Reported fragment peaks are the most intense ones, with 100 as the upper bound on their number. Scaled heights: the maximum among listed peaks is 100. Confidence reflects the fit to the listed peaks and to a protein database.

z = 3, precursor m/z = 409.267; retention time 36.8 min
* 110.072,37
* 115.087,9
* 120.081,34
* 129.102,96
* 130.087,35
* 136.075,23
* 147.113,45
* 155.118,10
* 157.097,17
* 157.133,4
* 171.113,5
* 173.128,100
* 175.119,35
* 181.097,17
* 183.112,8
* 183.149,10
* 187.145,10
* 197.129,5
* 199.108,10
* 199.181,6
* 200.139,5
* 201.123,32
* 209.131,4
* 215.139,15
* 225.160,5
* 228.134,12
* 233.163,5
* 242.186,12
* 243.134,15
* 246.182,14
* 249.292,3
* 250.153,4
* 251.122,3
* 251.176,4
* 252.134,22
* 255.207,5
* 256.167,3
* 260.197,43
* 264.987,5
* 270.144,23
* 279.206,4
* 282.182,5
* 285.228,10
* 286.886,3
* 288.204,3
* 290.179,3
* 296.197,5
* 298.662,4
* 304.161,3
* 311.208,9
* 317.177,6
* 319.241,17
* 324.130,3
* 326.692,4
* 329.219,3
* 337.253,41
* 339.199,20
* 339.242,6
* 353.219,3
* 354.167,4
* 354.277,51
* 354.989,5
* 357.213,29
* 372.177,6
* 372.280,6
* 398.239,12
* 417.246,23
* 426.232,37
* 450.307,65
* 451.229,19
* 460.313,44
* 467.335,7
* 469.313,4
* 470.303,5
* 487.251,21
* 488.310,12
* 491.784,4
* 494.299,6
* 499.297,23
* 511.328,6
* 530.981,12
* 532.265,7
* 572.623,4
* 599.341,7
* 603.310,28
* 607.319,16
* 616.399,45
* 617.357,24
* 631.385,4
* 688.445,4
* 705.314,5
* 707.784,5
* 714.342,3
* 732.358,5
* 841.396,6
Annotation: 147.11 y1 | 260.20 y2 | 187.15 y3(2+) | 460.31 y4 | 616.40 y6 | 242.19 b2 | 339.24 b3 | 511.33 b5 | 256.17 b5(2+) | 129.10 y1-18 | 130.09 y1-17 | 225.16 b2-17 | 494.30 b5-17
Candidate: IKPTAVGVSLIK
Reliability: confident
Molecular formula: C57H104N14O15
Monoisotopic mass: 1224.7806 Da
Matched intensity: 24%
Backbone bonds with an ion: 8 of 11
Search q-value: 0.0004
Protein match: Glycerol-3-phosphate dehydrogenase [NAD(+)] (LOC102656448, A0A7M7GPG1)
Residues: 113-124
Precursor neutral mass: 1224.779 Da
Stretches of unproven order: I1-K2, T4-A5, G7-V8

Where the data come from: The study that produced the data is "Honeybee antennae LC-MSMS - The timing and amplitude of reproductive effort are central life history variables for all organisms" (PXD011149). Species of origin: Apis mellifera. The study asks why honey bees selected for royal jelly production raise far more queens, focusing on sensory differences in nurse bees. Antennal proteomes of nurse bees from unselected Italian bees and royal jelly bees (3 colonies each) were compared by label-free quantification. Nurse bee antennae homogenized in liquid nitrogen, urea/thiourea/CHAPS lysis, trypsin digestion, high pH reversed-phase fractionation into 7 fractions; nano-LC-MS/MS on Q Exactive HF with EASY-nLC 1200; label-free quantification in PEAKS. Proteins were cut into peptides with trypsin.